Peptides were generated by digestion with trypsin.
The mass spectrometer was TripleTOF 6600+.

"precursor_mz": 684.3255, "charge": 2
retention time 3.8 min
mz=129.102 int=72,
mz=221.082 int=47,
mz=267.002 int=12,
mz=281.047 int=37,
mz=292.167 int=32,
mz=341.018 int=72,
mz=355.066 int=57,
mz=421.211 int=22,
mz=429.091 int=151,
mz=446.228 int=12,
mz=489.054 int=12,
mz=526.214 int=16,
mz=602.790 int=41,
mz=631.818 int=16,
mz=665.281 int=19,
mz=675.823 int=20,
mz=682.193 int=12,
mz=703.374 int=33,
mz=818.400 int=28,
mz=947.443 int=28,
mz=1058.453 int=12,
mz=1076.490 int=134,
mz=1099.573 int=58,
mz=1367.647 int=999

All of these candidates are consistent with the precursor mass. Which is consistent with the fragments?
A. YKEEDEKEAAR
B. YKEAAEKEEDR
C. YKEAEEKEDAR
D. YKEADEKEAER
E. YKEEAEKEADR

YKEEDEKEAAR, listed as A. The b and y ions that match come to 9 for A, 5 for B, 5 for C, 5 for D and 6 for E.

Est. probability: 0.99
Fragment assignments: 446.228 [y4]; 703.374 [y6 +EK]; 818.400 [y7 +D]; 947.443 [y8 +E]; 1076.490 [y9 +E]; 602.790 [y10(2+) +K]; 292.167 [b2 +YK]; 421.211 [b3 +E]; 665.281 [b5 +ED]; 675.823 [precursor-NH3(2+)]; 1367.647 [precursor]